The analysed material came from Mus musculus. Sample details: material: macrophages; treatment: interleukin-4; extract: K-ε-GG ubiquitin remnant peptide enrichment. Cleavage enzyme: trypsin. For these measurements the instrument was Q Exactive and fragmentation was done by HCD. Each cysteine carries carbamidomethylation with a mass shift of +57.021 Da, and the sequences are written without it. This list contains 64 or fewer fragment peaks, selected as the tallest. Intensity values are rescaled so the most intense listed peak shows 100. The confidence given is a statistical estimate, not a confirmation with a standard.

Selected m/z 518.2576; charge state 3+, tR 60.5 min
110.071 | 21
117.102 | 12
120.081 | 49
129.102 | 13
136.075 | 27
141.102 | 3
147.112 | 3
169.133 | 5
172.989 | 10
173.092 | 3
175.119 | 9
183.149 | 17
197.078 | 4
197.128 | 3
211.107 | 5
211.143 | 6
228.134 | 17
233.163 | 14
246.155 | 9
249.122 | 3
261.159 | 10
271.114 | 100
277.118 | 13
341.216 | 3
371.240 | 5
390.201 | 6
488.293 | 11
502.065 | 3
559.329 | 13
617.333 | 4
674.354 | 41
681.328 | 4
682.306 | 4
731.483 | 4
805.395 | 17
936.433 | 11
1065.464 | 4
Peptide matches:
#1 VQIFEMMDAK[GG]AR: high, 99%
PTMs: a diglycine remnant of ubiquitin on K10
Monoisotopic mass: 1551.7538 Da
Mass error: -1.8 ppm
Explained intensity: 47%
Bonds covered: 9 of 11
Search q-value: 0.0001
Source protein: Serine/threonine-protein kinase Nek6 (Nek6, Q9ES70)
Species: Mus musculus
Fragment annotation:
120.08 immonium F
175.12 y1+
211.11 b2-NH3+
228.13 b2+
233.16 internal IF-CO
246.16 y2+
249.12 internal FE-CO
261.16 internal IF
277.12 internal FE
341.22 b3+
390.20 internal IFE
559.33 y4+
617.33 b5+
674.35 y5+
805.40 y6+
936.43 y7+
1065.46 b9+